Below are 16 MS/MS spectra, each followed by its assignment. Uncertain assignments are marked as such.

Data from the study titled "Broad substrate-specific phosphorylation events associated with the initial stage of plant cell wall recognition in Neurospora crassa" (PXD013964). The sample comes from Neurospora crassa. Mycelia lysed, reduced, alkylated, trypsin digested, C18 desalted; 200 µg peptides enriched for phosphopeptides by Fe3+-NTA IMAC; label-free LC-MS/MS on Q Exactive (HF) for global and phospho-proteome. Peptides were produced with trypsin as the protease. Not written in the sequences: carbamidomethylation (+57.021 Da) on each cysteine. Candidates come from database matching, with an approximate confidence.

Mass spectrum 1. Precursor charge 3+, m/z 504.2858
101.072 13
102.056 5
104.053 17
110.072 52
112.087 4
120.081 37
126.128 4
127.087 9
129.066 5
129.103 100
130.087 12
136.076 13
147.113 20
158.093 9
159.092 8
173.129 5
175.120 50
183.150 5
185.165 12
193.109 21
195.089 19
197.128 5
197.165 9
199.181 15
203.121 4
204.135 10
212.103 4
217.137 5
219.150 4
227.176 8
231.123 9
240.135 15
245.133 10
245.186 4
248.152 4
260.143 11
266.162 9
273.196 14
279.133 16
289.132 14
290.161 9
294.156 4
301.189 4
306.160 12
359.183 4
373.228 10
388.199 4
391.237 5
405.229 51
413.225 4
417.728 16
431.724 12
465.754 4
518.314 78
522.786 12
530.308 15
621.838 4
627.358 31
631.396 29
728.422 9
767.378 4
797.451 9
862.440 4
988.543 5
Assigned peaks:
175.120 → y1+ +R
306.160 → y2+ +M
405.229 → y3+ +V
203.121 → y3++
518.314 → y4+ +I
631.396 → y5+ +L
988.543 → y8+ +DEL
627.358 → y10++ +HK
767.378 → b6+
158.093 → y1-NH3+
289.132 → y2-NH3+
388.199 → y3-NH3+
240.135 → b2-H2O+
862.440 → b7-H2O+
431.724 → b7-H2O++
102.056 → a1+
199.181 → internal LL-CO
227.176 → internal LL
266.162 → internal KH
104.053 → Imm-M
110.072 → Imm-H
112.087 → Imm-R-NH3
Peptide: EKHKDELLIVMR, almost certain
Modifications: none | Calculated mass: 1509.8337 Da | Explained intensity: 47% | Bonds covered: 8 of 11 | Protein's organism: Neurospora crassa | Neutral mass: 1509.836 Da | Order not shown by the fragments: E1-K2, H3-K4, D5-E6

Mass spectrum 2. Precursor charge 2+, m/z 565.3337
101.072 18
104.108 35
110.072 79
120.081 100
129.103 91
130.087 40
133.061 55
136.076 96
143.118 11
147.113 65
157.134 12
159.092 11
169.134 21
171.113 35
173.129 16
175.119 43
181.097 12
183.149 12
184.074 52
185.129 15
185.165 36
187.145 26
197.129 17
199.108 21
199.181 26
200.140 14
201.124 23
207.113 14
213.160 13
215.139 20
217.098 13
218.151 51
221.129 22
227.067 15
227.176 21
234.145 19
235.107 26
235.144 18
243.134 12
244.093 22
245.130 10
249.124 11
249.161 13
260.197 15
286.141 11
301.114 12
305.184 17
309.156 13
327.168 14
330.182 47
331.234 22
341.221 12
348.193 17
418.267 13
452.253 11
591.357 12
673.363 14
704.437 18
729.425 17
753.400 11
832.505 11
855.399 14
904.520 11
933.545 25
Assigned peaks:
147.113 → y1+ +K
260.197 → y2+ +L
591.357 → y5+ +MTV
704.437 → y6+ +L
832.505 → y7+ +Q
933.545 → y8+ +T
197.129 → b2+ +VP
129.103 → y1-H2O+
130.087 → y1-NH3+
753.400 → b7-H2O+
169.134 → a2+
101.072 → Imm-Q
Peptide: VPTQLMTVLK, highly likely
Modifications: none | Calculated mass: 1128.6577 Da | Explained intensity: 21% | Bonds covered: 6 of 9 | Protein's organism: Neurospora crassa | Neutral mass: 1128.653 Da | Order not shown by the fragments: V1-P2, M6-V8

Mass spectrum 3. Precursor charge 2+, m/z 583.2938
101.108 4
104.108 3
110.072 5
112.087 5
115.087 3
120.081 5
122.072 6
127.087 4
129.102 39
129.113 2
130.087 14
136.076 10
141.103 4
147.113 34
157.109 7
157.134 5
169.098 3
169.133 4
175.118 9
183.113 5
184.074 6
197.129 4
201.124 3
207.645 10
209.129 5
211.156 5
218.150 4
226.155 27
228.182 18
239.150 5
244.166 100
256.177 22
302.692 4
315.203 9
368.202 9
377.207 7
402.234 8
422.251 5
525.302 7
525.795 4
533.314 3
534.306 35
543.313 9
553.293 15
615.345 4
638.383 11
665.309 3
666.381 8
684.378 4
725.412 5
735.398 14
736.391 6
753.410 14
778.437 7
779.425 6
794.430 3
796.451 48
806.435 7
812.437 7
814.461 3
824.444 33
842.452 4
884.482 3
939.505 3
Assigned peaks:
147.113 → y1+ +K
244.166 → y2+ +P
315.203 → y3+ +A
402.234 → y4+ +S
256.177 → b2+ +RV
129.102 → y1-H2O+
130.087 → y1-NH3+
226.155 → y2-H2O+
812.437 → y8-H3PO4+
239.150 → b2-NH3+
422.251 → b4-H3PO4+
553.293 → b5-H3PO4+
666.381 → b6-H3PO4+
753.410 → b7-H3PO4+
377.207 → b7-H3PO4++
824.444 → b8-H3PO4+
129.113 → a1+
228.182 → a2+
534.306 → p-H3PO4++
141.103 → internal AP-CO
169.098 → internal AP
169.133 → internal VP-CO
183.113 → internal IS-H2O
197.129 → internal VP
201.124 → internal IS
101.108 → Imm-K
112.087 → Imm-R-NH3
Peptide: RVPS(ph)MISAPK, almost certain
Modifications: phosphorylation on S4 | Calculated mass: 1164.5726 Da | Explained intensity: 63% | Bonds covered: 5 of 9 | Protein's organism: Neurospora crassa | Neutral mass: 1164.573 Da | Order not shown by the fragments: R1-V2, P3-I6

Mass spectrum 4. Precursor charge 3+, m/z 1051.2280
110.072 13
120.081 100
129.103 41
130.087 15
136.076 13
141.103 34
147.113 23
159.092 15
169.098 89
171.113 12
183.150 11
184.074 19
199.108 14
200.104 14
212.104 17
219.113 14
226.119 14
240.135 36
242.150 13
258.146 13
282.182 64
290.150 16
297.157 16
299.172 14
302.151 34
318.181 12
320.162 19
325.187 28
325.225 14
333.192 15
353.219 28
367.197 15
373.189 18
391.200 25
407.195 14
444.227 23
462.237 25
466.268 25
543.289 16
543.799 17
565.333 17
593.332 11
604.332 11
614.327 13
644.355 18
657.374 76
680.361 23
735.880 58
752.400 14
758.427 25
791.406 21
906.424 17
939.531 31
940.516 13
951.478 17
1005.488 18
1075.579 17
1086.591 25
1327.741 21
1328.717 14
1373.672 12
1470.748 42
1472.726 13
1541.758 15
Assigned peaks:
147.113 → y1+ +K
1472.726 → y13+
939.531 → b9+
1086.591 → b10+ +F
543.799 → b10++
593.332 → b11++ +V
1327.741 → b13+ +AA
129.103 → y1-H2O+
130.087 → y1-NH3+
258.146 → y2-H2O+
680.361 → b7-NH3+
120.081 → Imm-F
Peptide: KLVGNNALEFVAAPALAPPTAVVDQELM(ox)EK, about even
Neutral mass: 3150.662 Da

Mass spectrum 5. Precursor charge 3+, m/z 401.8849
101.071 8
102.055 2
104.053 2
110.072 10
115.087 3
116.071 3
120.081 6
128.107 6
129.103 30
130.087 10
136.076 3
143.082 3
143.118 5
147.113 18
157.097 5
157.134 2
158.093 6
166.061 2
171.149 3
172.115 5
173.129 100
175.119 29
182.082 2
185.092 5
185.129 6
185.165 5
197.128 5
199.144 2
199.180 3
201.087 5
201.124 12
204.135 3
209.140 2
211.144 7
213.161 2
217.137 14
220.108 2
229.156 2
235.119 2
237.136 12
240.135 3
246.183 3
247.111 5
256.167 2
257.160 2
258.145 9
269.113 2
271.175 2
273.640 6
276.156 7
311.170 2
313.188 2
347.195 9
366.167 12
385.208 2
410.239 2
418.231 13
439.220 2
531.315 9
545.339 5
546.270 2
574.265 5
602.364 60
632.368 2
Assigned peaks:
147.113 → y1+ +K
276.156 → y2+ +E
347.195 → y3+ +A
418.231 → y4+ +A
531.315 → y5+ +L
574.265 → b5+
129.103 → y1-H2O+
130.087 → y1-NH3+
258.145 → y2-H2O+
546.270 → a5+
102.055 → Imm-E
Peptide: CKDGIVLAAEK, almost certain
Modifications: only the fixed ones | Calculated mass: 1202.6329 Da | Explained intensity: 22% | Bonds covered: 6 of 10 | Protein's organism: Neurospora crassa | Neutral mass: 1202.633 Da | Order not shown by the fragments: C1-I5

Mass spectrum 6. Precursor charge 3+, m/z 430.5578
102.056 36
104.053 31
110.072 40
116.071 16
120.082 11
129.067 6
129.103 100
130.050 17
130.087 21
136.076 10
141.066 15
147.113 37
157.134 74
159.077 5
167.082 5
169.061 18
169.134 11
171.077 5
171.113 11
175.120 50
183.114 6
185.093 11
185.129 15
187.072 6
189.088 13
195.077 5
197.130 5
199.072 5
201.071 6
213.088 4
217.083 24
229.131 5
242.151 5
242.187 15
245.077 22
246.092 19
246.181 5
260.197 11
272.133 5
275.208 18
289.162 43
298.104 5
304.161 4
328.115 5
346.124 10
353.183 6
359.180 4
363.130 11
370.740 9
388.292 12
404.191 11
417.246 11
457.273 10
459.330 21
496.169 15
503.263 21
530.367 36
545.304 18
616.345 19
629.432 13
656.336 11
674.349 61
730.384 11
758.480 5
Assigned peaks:
147.113 → y1+ +K
275.208 → y2+ +K
388.292 → y3+ +L
459.330 → y4+ +A
530.367 → y5+ +A
629.432 → y6+ +V
758.480 → y7+ +E
187.072 → b2+ +EG
129.103 → y1-H2O+
130.087 → y1-NH3+
370.740 → y7-H2O++
169.061 → b2-H2O+
298.104 → b3-H2O+
102.056 → a1+
159.077 → a2+
242.151 → internal VAA
328.115 → internal ETD-H2O
346.124 → internal ETD
Peptide: EGETDEVAALKK, almost certain
Modifications: none | Calculated mass: 1288.6511 Da | Explained intensity: 33% | Bonds covered: 8 of 11 | Protein's organism: Neurospora crassa | Neutral mass: 1288.652 Da | Order not shown by the fragments: E1-G2, E3-D5

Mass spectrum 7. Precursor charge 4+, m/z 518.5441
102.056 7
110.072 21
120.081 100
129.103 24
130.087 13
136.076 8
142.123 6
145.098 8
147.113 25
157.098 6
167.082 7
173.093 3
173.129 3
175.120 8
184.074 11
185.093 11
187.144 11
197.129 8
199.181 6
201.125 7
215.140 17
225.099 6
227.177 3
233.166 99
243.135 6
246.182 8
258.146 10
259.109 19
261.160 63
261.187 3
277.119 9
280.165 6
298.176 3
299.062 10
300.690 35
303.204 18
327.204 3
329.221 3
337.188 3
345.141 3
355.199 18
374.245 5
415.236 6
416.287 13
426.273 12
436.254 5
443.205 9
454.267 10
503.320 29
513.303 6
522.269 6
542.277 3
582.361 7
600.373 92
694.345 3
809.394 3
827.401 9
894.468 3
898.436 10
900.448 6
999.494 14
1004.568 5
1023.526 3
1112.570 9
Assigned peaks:
147.113 → y1+ +K
246.182 → y2+ +V
303.204 → y3+ +G
416.287 → y4+ +L
503.320 → y5+ +S
600.373 → y6+ +P
300.690 → y6++
261.160 → b2+ +FI
374.245 → b3+ +I
129.103 → y1-H2O+
130.087 → y1-NH3+
582.361 → y6-H2O+
233.166 → a2+
145.098 → internal TA-CO
157.098 → internal GV
167.082 → internal PS-H2O
173.093 → internal TA
173.129 → internal SL-CO
185.093 → internal PS
187.144 → internal IT-CO
197.129 → internal VP
199.181 → internal II-CO
201.125 → internal SL
215.140 → internal IT
225.099 → internal HS
227.177 → internal II
258.146 → internal SLG
280.165 → internal PSL-H2O
298.176 → internal PSL
345.141 → internal TAGD
355.199 → internal AVPS
415.236 → internal FAVP
443.205 → internal HSFA
454.267 → internal PSLGV
110.072 → Imm-H
120.081 → Imm-F
Peptide: FIITAGDVIHSFAVPSLGVK, highly likely
Modifications: none | Calculated mass: 2070.1514 Da | Explained intensity: 79% | Bonds covered: 8 of 19 | Protein's organism: Neurospora crassa | Neutral mass: 2070.147 Da | Order not shown by the fragments: F1-I2, T4-V14

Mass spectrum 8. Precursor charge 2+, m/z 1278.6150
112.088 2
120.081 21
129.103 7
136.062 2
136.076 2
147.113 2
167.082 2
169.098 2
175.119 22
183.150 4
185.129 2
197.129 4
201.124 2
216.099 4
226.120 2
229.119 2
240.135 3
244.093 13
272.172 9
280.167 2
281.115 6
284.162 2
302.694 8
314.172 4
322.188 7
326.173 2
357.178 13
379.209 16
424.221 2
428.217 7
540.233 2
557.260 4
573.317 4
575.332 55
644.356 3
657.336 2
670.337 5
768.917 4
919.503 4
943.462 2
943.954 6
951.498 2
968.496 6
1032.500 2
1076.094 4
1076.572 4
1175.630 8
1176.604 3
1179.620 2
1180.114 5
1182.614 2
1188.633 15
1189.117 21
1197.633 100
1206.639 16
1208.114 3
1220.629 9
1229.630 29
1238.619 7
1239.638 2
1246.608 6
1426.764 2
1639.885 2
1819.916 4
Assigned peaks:
175.119 → y1+ +R
322.188 → y2+ +F
379.209 → y3+ +G
575.332 → y5+ +PV
943.954 → y17++
244.093 → b2+ +NE
357.178 → b3+ +L
428.217 → b4+ +A
557.260 → b5+ +E
670.337 → b6+ +L
1426.764 → b13+
644.356 → y6-H3PO4+
1032.500 → y10-H3PO4+
951.498 → y18-H3PO4++
540.233 → b5-NH3+
216.099 → a2+
1229.630 → p-H3PO4++
185.129 → internal LA
197.129 → internal PV
314.172 → internal ELA
112.088 → Imm-R-NH3
120.081 → Imm-F
Peptide: NELAELTSPTLTRPGSM(ox)S(ph)PVGFR, highly likely
Modifications: oxidation on M17 and phosphorylation on S18 | Calculated mass: 2555.2091 Da | Explained intensity: 43% | Bonds covered: 10 of 22 | Protein's organism: Neurospora crassa | Neutral mass: 2555.215 Da | Order not shown by the fragments: N1-E2, T7-R13, P14-S18, P19-V20

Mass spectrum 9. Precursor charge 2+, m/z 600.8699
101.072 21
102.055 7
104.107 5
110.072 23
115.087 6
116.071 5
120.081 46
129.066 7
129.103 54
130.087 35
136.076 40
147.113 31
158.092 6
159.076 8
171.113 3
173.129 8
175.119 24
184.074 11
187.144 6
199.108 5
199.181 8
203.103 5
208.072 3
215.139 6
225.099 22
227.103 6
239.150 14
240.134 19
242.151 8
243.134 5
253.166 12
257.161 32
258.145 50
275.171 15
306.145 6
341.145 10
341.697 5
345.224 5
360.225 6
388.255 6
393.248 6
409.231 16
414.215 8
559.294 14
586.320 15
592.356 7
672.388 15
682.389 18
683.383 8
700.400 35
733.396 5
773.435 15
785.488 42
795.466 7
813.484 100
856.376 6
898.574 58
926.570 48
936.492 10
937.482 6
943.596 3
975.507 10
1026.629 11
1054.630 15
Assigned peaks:
147.113 → y1+ +K
275.171 → y2+ +Q
388.255 → y3+ +I
700.400 → b6+
813.484 → b7+ +L
926.570 → b8+ +I
1054.630 → b9+ +Q
129.103 → y1-H2O+
130.087 → y1-NH3+
257.161 → y2-H2O+
258.145 → y2-NH3+
672.388 → y6-NH3+
785.488 → y7-NH3+
393.248 → y7-NH3++
253.166 → b2-NH3+
682.389 → b6-H2O+
341.697 → b6-H2O++
795.466 → b7-H2O+
898.574 → a8+
1026.629 → a9+
592.356 → p-NH3++
187.144 → internal LT-CO
215.139 → internal LT
242.151 → internal IQ
243.134 → internal EL
101.072 → Imm-Q
102.055 → Imm-E
Peptide: IRELTSLIQK, highly likely
Modifications: none | Calculated mass: 1199.7238 Da | Explained intensity: 61% | Bonds covered: 4 of 9 | Protein's organism: Neurospora crassa | Neutral mass: 1199.725 Da | Order not shown by the fragments: I1-S6

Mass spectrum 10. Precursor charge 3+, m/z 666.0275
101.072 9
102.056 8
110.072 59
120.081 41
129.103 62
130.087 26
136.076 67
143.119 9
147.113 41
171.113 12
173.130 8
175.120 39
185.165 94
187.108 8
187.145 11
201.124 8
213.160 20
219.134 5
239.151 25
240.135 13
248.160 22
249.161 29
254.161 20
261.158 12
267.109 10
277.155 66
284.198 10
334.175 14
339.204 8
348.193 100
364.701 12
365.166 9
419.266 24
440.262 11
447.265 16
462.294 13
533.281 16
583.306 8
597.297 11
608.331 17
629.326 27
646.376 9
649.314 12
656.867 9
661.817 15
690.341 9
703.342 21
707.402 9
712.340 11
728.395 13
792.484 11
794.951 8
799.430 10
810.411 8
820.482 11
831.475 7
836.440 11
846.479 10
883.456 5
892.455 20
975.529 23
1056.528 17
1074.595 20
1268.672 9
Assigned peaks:
147.113 → y1+ +K
248.160 → y2+ +T
462.294 → y4+ +TI
728.395 → y6+ +HE
364.701 → y6++
892.455 → y15++
213.160 → b2+ +LV
820.482 → b7+
1268.672 → b11+
129.103 → y1-H2O+
130.087 → y1-NH3+
883.456 → y15-H2O++
185.165 → a2+
792.484 → a7+
608.331 → internal PRPWA
707.402 → internal PRPWAV
102.056 → Imm-E
110.072 → Imm-H
136.076 → Imm-Y
Peptide: LVPRPWAVEGYHETITK, highly likely
Modifications: none | Calculated mass: 1995.0578 Da | Explained intensity: 40% | Bonds covered: 6 of 16 | Protein's organism: Neurospora crassa | Neutral mass: 1995.061 Da | Order not shown by the fragments: L1-V2, P3-A7, V8-Y11, H12-E13, T14-I15

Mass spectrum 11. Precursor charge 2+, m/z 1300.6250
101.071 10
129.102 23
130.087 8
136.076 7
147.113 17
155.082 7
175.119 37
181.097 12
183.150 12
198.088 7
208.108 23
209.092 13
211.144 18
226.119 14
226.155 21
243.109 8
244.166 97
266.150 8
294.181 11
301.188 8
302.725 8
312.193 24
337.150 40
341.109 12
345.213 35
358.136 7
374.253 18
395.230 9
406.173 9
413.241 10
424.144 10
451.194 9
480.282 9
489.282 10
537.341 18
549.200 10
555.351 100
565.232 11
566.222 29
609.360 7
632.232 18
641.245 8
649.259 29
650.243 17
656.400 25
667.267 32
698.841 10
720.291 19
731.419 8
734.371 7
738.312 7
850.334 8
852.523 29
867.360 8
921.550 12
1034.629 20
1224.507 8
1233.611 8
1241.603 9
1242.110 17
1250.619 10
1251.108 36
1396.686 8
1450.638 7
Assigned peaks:
147.113 → y1+ +K
244.166 → y2+ +P
345.213 → y3+ +T
555.351 → y5+ +PL
656.400 → y6+ +T
852.523 → y8+ +PV
226.119 → b2+ +QP
129.102 → y1-H2O+
130.087 → y1-NH3+
226.155 → y2-H2O+
537.341 → y5-H2O+
921.550 → y9-H3PO4+
1034.629 → y10-H3PO4+
208.108 → b2-H2O+
209.092 → b2-NH3+
337.150 → b3-NH3+
451.194 → b4-NH3+
565.232 → b5-H2O+
566.222 → b5-NH3+
667.267 → b6-NH3+
738.312 → b7-NH3+
1450.638 → b14-H2O+
101.071 → a1+
183.150 → internal PL-CO
211.144 → internal PL
243.109 → internal QN
294.181 → internal TPL-H2O
312.193 → internal TPL
358.136 → internal QND
395.230 → internal PVTP
413.241 → internal TPLT
609.360 → internal PVTPLT
Peptide: QPQNDTAEAGDDLIIS(ph)PVTPLTPK, highly likely
Modifications: phosphorylation on S16 | Calculated mass: 2599.2418 Da | Explained intensity: 64% | Bonds covered: 7 of 23 | Protein's organism: Neurospora crassa | Neutral mass: 2599.235 Da | Order not shown by the fragments: Q1-P2, Q3-S16, P17-V18, P20-L21

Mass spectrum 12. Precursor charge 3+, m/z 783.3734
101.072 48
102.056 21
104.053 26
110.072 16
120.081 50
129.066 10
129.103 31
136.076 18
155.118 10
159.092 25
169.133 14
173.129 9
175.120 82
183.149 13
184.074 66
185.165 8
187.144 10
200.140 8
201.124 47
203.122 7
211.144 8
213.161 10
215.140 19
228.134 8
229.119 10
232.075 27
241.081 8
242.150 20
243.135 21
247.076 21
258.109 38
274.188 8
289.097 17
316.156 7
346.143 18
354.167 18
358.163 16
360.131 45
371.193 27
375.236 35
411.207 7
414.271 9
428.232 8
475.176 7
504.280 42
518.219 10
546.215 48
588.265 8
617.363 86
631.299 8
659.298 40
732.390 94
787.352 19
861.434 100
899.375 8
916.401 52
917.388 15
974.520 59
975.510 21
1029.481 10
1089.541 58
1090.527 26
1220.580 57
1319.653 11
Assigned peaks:
175.120 → y1+ +R
274.188 → y2+ +V
375.236 → y3+ +T
504.280 → y4+ +E
617.363 → y5+ +I
732.390 → y6+ +D
861.434 → y7+ +E
974.520 → y8+ +L
1089.541 → y9+ +D
1220.580 → y10+ +M
1319.653 → y11+ +V
232.075 → b2+ +AC
360.131 → b3+ +Q
546.215 → b4+ +W
659.298 → b5+ +I
787.352 → b6+ +Q
916.401 → b7+ +E
1029.481 → b8+ +L
899.375 → b7-NH3+
518.219 → a4+
631.299 → a5+
173.129 → internal TV-CO
185.165 → internal LV-CO
201.124 → internal TV
213.161 → internal LV
215.140 → internal EL-CO
229.119 → internal DL
242.150 → internal IQ
243.135 → internal EL
247.076 → internal MD
258.109 → internal QE
289.097 → internal CQ
346.143 → internal VMD
358.163 → internal DLE
371.193 → internal IQE
428.232 → internal QWI
475.176 → internal CQW
588.265 → internal CQWI
101.072 → Imm-Q
102.056 → Imm-E
104.053 → Imm-M
159.092 → Imm-W
Peptide: ACQWIQELVMDLEDIETVR, highly likely
Modifications: only the fixed ones | Calculated mass: 2347.1188 Da | Explained intensity: 78% | Bonds covered: 17 of 18 | Protein's organism: Neurospora crassa | Neutral mass: 2347.098 Da | Order not shown by the fragments: A1-C2

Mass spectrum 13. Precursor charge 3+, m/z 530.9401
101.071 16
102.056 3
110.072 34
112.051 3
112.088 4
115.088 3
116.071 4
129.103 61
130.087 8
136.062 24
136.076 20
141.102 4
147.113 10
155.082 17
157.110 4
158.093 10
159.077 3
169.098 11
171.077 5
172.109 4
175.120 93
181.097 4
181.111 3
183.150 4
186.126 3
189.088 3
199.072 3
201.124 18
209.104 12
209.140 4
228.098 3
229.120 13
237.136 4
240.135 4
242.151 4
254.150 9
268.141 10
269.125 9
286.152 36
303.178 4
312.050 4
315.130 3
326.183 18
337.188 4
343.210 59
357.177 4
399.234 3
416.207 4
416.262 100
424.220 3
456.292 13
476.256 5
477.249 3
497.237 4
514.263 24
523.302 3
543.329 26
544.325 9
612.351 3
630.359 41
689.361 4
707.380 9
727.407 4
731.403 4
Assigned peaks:
175.120 → y1+ +R
343.210 → y3+ +PA
172.109 → y3++
456.292 → y4+ +I
543.329 → y5+ +S
630.359 → y6+ +S
731.403 → y7+ +T
157.110 → y1-H2O+
158.093 → y1-NH3+
326.183 → y3-NH3+
612.351 → y6-H2O+
102.056 → Imm-E
112.088 → Imm-R-NH3
Peptide: KVESGTSNGTSSIPAR, highly likely
Modifications: none | Calculated mass: 1589.8009 Da | Explained intensity: 33% | Bonds covered: 6 of 15 | Protein's organism: Neurospora crassa | Neutral mass: 1589.798 Da | Order not shown by the fragments: K1-G9, P14-A15

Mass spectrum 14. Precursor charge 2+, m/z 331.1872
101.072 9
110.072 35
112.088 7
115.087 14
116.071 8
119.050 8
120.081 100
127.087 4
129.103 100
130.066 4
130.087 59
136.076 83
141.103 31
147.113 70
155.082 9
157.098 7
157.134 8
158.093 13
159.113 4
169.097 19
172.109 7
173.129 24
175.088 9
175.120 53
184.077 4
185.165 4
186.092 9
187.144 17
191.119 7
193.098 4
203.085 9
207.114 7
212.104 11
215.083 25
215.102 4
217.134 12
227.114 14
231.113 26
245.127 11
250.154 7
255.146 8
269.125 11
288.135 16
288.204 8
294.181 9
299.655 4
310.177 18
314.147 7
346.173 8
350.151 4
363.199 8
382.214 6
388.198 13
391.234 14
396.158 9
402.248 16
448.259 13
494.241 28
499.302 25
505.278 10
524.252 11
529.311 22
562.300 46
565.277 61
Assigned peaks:
147.113 → y1+ +K
294.181 → y2+ +F
391.234 → y3+ +P
448.259 → y4+ +G
505.278 → y5+ +G
562.300 → y6+ +G
157.098 → b2+ +VG
130.087 → y1-NH3+
129.103 → a2+
212.104 → internal GGP
269.125 → internal GGGP
120.081 → Imm-F
Peptide: VGGGPFK, almost certain
Modifications: none | Calculated mass: 660.3595 Da | Explained intensity: 37% | Bonds covered: 6 of 6 | Protein's organism: Neurospora crassa | Neutral mass: 660.360 Da | Order not shown by the fragments: none

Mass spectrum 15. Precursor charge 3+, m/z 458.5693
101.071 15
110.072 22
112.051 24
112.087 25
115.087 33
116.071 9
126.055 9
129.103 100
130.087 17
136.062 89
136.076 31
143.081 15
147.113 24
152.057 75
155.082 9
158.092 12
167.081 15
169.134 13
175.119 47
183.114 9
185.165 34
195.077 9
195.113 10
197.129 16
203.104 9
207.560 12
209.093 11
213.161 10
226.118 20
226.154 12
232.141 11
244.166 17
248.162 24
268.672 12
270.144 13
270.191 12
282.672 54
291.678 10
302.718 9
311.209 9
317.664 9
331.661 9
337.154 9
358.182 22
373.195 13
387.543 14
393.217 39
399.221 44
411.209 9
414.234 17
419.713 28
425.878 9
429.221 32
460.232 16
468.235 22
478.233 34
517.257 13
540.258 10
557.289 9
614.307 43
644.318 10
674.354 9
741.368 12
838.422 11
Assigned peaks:
147.113 → y1+ +K
244.166 → y2+ +P
460.232 → y4+ +TD
557.289 → y5+ +P
614.307 → b10++
129.103 → y1-H2O+
130.087 → y1-NH3+
226.154 → y2-H2O+
540.258 → y5-NH3+
270.144 → y5-H2O++
101.071 → Imm-Q
110.072 → Imm-H
112.087 → Imm-R-NH3
Peptide: HQTRFFPTDPK, highly likely
Modifications: none | Calculated mass: 1372.6888 Da | Explained intensity: 24% | Bonds covered: 4 of 10 | Protein's organism: Neurospora crassa | Neutral mass: 1372.686 Da | Order not shown by the fragments: H1-F6, T8-D9

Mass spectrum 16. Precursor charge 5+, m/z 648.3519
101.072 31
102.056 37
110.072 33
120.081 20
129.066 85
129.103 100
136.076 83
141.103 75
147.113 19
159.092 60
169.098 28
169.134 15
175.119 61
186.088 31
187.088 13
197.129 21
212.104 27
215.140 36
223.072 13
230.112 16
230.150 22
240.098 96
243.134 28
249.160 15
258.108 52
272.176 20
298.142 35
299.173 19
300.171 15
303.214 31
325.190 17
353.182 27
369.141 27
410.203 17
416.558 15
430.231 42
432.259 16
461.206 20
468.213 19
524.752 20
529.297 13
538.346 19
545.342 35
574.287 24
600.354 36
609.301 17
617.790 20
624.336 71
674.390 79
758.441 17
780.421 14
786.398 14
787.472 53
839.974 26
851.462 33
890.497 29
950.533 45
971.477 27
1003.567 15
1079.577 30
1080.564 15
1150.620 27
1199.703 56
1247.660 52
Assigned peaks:
175.119 → y1+ +R
538.346 → y4+ +HLI
890.497 → y7+ +SHQ
1199.703 → y10+ +PVI
600.354 → y10++
758.441 → y13++ +STK
839.974 → y14++ +Y
300.171 → b2+ +IW
325.190 → y5-NH3++
272.176 → a2+
101.072 → Imm-Q
102.056 → Imm-E
110.072 → Imm-H
120.081 → Imm-F
136.076 → Imm-Y
159.092 → Imm-W
Peptide: IWAFHHIEQGQVIYSTKPVISHQHLIR, highly likely
Modifications: none | Calculated mass: 3236.7360 Da | Explained intensity: 26% | Bonds covered: 7 of 26 | Protein's organism: Neurospora crassa | Neutral mass: 3236.723 Da | Order not shown by the fragments: I1-W2, A3-I13, S15-K17, P18-I20, S21-Q23, H24-I26